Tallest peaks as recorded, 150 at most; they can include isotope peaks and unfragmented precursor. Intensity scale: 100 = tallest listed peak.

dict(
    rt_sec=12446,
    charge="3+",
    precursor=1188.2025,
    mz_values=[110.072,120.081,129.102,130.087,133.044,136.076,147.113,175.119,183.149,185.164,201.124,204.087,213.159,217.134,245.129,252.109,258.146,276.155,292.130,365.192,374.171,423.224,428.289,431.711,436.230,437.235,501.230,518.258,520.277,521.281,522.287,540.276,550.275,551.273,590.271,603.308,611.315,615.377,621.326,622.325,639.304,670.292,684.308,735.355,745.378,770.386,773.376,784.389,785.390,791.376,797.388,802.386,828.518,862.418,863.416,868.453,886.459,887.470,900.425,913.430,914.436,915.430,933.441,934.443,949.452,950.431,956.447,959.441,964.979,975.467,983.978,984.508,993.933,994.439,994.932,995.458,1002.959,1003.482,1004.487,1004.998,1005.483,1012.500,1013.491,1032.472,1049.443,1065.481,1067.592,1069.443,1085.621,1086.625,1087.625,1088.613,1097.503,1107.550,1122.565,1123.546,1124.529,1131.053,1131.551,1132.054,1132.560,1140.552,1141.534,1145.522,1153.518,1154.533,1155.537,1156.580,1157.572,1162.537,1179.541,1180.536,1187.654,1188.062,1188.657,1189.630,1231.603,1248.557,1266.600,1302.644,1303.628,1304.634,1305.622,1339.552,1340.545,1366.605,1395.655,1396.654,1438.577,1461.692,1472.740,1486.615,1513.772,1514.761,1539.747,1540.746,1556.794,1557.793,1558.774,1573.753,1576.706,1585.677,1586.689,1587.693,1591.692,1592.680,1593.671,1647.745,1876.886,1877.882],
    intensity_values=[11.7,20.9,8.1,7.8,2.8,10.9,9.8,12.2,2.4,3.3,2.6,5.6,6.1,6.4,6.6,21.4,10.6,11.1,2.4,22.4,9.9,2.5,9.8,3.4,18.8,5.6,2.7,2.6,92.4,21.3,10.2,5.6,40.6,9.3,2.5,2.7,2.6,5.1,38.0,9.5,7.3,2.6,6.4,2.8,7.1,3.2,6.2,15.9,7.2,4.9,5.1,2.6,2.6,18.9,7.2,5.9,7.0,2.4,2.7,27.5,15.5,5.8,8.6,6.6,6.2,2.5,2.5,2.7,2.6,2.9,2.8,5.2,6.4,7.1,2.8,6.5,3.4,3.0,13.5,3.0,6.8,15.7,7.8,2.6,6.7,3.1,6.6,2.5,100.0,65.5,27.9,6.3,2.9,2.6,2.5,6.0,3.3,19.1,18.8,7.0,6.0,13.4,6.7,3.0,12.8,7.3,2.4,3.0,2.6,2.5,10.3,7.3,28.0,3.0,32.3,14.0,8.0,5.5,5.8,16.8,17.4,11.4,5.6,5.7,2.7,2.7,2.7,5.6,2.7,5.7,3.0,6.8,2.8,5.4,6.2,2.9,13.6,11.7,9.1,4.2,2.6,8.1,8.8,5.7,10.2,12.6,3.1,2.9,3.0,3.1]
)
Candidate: [Carbamyl]-AHIANPSGASTEC[Carbamidomethyl]FVTDNADGTYQVEYTPFEK, probability 99%
Modifications: carbamylation on the N-terminus and carbamidomethylation on C13 | Formula: C154H224N40O56S | Theoretical neutral mass: 3561.5631 Da | Error: +6.3 ppm | Intensity explained: 45% | Order not shown by the fragments: A1-H2, P6-G8, T11-E12, F14-N18, G21-T22
Matched peaks: imm(H) (110.072), imm(F) (120.081), y1-H2O (129.102), y1-NH3 (130.087), imm(C(cam)) (133.044), imm(Y) (136.076), y1 (147.113), int(VT) (201.124), int(PF-CO) (217.134), int(PF) (245.129), b2 (252.109), y2-H2O (258.146), y2 (276.155), int(YQ) (292.130), b3 (365.192), int(PFE) (374.171), y3 (423.224), b9(2+) (431.711), b4 (436.230), b4 M+1 (437.235), int(PSGAST) (501.230), y4 (520.277), y4 M+1 (521.281), y4 M+2 (522.287), b5 (550.275), b5 M+1 (551.273), b12(2+) (590.271), y5-H2O (603.308), y5 (621.326), y5 M+1 (622.325), b13(2+) (670.292), b8-H2O (773.376), y6 (784.389), y6 M+1 (785.390), b8 (791.376), b9 (862.418), b9 M+1 (863.416), y7 (913.430), y7 M+1 (914.436), b10 (949.452), b19(2+) (993.933), b19(2+) M+1 (994.439), b19(2+) M+2 (994.932), y8 (1012.500), y9 (1140.552), b12 (1179.541), b12 M+1 (1180.536), y10 (1303.628), y10 M+1 (1304.634), y12 (1461.692), y13 (1576.706), y14 (1647.745)

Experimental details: Organism of origin: Homo sapiens. Sample details: material: cell line; strain: SNU119. Proteins were proteolysed with trypsin. The peptide ions were fragmented by HCD.